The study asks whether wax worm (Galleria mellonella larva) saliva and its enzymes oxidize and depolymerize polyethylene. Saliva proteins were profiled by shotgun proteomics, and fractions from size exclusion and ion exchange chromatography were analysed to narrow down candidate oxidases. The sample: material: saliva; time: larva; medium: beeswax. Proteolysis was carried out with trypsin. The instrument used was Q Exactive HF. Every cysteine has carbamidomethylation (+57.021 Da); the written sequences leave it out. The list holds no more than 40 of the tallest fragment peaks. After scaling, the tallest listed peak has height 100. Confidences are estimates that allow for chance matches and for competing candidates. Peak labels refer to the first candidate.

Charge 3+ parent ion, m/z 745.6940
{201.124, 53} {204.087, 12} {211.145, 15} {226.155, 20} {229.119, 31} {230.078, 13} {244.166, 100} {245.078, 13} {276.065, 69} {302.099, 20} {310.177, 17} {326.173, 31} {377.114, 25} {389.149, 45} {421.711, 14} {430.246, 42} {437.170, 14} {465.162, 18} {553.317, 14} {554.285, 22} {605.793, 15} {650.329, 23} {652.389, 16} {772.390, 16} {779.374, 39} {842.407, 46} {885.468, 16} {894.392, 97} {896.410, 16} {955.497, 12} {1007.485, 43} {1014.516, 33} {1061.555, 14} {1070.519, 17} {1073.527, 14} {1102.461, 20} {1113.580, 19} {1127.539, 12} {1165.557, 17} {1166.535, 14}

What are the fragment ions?
y2: 244.166
y3: 430.246
y5: 650.329
y6: 779.374
y7: 894.392
y8: 1007.485
y10: 1165.557
b2: 276.065
b3: 389.149
b7: 842.407
b7²⁺: 421.711
b8: 955.497
b9: 1070.519
b10: 1127.539
y2-H2O: 226.155
b11-H2O²⁺: 605.793
internal DL-CO: 201.124
internal PL: 211.145
internal DL: 229.119
internal DE: 245.078
internal DEG: 302.099
internal PLD: 326.173
internal DEGY: 465.162
internal PLDLD: 554.285

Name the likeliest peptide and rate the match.
CDLKPLDLDGTLDEGYWPK (near certain)

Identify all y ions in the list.
y2, y3, y5, y6, y7, y8 and y10.

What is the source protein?
Basic juvenile hormone-suppressible protein 1 (LOC113509921, A0A6J1WF64), residues 293 to 311.

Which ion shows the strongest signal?
The ion at m/z 244.166 is y2, corresponding to the last 2 residues (PK), charge 1+.